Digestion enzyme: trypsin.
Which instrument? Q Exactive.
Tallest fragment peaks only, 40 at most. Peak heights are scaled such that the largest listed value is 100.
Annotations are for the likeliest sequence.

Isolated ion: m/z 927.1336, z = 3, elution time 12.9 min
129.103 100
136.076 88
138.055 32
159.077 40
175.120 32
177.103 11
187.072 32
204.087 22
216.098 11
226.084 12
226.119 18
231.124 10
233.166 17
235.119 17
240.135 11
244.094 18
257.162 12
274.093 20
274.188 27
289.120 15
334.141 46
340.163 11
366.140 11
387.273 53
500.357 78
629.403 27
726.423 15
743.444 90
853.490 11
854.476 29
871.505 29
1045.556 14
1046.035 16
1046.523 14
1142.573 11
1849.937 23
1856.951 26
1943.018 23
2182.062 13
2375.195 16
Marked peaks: 129.10 y1-H2O; 136.08 imm. Y; 1943.02 y17; 2375.20 y20; 1045.56 y18²⁺
Putative peptide: TSSQWVFGPAYFVEYLIKESPCVK picked at isotope +1 (50%)